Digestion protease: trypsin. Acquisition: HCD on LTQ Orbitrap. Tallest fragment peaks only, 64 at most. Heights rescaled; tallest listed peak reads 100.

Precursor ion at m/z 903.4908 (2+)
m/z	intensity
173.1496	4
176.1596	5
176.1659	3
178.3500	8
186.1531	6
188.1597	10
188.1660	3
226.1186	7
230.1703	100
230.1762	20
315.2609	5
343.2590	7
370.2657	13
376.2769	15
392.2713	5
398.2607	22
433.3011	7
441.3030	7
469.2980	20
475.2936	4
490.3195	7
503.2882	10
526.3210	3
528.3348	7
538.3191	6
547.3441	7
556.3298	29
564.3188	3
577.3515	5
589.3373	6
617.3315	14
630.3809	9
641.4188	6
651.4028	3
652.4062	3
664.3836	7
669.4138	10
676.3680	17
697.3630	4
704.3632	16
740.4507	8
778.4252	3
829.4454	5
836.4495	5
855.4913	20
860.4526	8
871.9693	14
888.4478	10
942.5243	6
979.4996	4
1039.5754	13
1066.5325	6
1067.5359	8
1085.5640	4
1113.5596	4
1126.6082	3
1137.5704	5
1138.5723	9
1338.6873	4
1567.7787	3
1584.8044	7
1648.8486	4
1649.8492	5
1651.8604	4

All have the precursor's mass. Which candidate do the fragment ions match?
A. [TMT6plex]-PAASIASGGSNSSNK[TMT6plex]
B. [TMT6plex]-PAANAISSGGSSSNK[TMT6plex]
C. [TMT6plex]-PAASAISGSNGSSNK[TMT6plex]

Final answer: A, [TMT6plex]-PAASIASGGSNSSNK[TMT6plex].

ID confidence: 99%
Annotated peaks: whole tag = 230.17, a2 = 370.27, y1 = 376.28, b2 = 398.26, a3 = 441.30, b3 = 469.30, y2 = 490.32, a4 = 528.33, b4-H2O = 538.32, b4 = 556.33, y3 = 577.35, a5 = 641.42, b5-H2O = 651.40, y4 = 664.38, b5 = 669.41, b6 = 740.45, y5 = 778.43, y8 = 979.50, y9 = 1066.53, y9 13C = 1067.54, y10 = 1137.57